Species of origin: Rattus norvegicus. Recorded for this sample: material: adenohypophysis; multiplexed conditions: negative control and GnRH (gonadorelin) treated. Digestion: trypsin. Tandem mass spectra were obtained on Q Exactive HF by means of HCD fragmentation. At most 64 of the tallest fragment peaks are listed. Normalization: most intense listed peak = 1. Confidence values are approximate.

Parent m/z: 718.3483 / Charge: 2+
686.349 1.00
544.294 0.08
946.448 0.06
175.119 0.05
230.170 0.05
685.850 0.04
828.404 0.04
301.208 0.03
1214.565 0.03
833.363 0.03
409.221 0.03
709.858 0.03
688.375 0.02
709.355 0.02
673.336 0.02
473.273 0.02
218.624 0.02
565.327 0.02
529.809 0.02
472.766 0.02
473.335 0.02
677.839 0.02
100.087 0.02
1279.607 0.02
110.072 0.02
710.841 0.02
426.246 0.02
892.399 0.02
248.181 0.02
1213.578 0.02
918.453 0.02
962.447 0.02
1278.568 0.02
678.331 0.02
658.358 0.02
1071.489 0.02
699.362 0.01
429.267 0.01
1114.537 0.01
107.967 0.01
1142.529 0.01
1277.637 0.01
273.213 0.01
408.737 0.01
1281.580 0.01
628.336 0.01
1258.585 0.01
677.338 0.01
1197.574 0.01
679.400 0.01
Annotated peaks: 175.119 -> y1; 892.399 -> y7; 301.208 -> b1; 429.267 -> b2; 544.294 -> b3; 673.336 -> b4; 833.363 -> b5; 946.448 -> b6; 1114.537 -> b8; 426.246 -> y4-CH4SO; 699.362 -> y6-CH4SO; 828.404 -> y7-CH4SO; 1071.489 -> y9-CH4SO; 1197.574 -> b9-CH4SO; 273.213 -> a1; 918.453 -> a6; 686.349 -> prec-CH4SO^2+; 230.170 -> cleaved tag
Sequence: [TMT6plex]-AQDEC[Carbamidomethyl]LPAM[Oxidation]R
Conf.: 99%
Close rivals: none
Modified residues: a TMT 6/10/11-plex tag on the N-terminus, carbamidomethylation on C5 and oxidation on M9
Precursor error: +1.5 ppm
Matched intensity: 71%
Backbone bonds with an ion: 8 of 9
From protein: Histidine-rich glycoprotein (Hrg, Q99PS8)
Protein positions: 85-94
Species: Rattus norvegicus